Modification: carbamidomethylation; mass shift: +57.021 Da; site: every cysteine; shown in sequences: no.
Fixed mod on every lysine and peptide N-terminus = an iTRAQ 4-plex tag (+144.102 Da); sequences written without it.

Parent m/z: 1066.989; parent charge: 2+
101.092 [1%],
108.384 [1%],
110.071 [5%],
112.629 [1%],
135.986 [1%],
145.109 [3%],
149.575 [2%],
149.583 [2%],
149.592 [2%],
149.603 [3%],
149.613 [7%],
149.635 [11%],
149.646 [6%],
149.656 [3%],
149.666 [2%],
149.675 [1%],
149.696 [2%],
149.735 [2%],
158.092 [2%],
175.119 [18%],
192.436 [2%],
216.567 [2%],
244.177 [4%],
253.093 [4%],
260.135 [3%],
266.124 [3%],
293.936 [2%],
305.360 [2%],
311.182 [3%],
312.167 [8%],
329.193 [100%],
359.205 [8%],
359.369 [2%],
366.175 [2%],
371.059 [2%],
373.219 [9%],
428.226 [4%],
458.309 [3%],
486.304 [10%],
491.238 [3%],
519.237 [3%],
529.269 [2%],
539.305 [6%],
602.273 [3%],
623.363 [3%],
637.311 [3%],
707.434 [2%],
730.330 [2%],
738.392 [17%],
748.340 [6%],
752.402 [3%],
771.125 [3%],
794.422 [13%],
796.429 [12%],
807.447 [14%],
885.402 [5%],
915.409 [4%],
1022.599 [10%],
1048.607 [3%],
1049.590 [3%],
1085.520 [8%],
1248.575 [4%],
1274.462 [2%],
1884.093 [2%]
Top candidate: VDCTQHYAVCSEHQVR (very strong, 99%)
Modifications: only the fixed ones; Explained intensity: 22%; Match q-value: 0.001; From protein: Thioredoxin domain-containing protein 5 (Txndc5, Q91W90); Taxon: Mus musculus
Identified fragments: {"imm(H)": 110.071, "cleaved tag": 145.109, "y1-NH3": 158.092, "y1": 175.119, "b1": 244.177, "b2": 359.205, "a3": 491.238, "b3": 519.237, "y4": 539.305, "b4-H2O": 602.273, "b5-H2O": 730.330, "b5": 748.340, "b6": 885.402, "y7": 915.409, "y9": 1085.520, "y10": 1248.575}

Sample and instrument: The sample is from Mus musculus. enzyme=trypsin. The peptides were measured on Q Exactive.